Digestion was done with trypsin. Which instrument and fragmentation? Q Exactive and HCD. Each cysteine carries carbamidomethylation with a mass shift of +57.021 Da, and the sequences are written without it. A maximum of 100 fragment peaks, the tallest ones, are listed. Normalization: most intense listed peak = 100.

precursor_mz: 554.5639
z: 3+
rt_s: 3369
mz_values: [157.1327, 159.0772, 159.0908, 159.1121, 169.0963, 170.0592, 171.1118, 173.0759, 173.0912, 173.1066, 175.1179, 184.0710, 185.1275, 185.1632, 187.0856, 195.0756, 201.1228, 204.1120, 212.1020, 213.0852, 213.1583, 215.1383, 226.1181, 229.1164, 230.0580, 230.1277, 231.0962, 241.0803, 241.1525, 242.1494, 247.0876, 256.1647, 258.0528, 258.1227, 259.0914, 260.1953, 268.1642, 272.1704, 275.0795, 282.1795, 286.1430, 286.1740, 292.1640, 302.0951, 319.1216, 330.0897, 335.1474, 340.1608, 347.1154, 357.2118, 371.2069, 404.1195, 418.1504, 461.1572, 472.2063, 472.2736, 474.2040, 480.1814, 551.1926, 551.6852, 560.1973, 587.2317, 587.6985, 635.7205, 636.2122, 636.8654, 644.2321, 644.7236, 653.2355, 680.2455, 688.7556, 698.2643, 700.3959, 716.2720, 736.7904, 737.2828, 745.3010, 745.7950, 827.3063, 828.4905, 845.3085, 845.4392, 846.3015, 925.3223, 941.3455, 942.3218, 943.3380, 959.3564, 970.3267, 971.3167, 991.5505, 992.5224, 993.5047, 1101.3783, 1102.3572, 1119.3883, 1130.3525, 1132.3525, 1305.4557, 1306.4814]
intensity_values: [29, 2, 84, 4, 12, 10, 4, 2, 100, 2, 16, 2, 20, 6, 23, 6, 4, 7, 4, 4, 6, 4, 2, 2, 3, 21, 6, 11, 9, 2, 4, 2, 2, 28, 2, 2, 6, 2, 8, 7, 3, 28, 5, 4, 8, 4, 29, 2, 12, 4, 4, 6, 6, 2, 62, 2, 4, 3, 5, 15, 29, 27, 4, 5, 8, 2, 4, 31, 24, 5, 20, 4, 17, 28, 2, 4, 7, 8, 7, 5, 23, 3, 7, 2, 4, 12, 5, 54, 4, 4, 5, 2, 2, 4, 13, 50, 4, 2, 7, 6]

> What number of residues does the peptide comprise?
13 residues long.

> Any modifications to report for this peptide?
Modifications to report: none.

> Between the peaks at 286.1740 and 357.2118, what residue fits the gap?
Peak-to-peak difference 71.0378; matches alanine (A), residue mass 71.0371.

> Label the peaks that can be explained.
mz,ion
175.12,y1+
335.15,y2+
472.21,y3+
587.23,y4+
716.27,y5+
845.31,y6+
959.36,y7+
480.18,y7++
1119.39,y8+
560.20,y8++
1305.46,y9+
653.24,y9++
688.76,y10++
745.30,y11++
173.09,b2+
286.17,b3+
357.21,b4+
698.26,y5-H2O+
827.31,y6-H2O+
941.35,y7-H2O+
1101.38,y8-H2O+
1102.36,y8-NH3+
551.19,y8-H2O++
551.69,y8-NH3++
644.23,y9-H2O++
644.72,y9-NH3++
680.25,y10-NH3++
268.16,b3-H2O+
157.13,int(AL-CO)
185.13,int(AL)
230.13,int(AW-CO)
231.10,int(EE-CO)
241.08,int(EE-H2O)
256.16,int(ALA)
258.12,int(AW)
259.09,int(EE)
275.08,int(CN)
319.12,int(WC-CO)
347.12,int(WC)
371.21,int(LAW)
404.12,int(CNE)
418.15,int(AWC)
461.16,int(WCN)
159.09,W immonium

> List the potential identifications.
TALAWCNEEDHCR (prob. 99%)

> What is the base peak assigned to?
What appears at m/z 173.0912 is b2+, namely the first 2 residues (TA), charge 1+.

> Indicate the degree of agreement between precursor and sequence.
Calculated m/z: 554.5647; error: -1.4 ppm.

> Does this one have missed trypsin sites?
No missed cleavages.

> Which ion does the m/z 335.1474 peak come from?
m/z 335.1474, ion y2+, the last 2 residues (CR), charge 1+.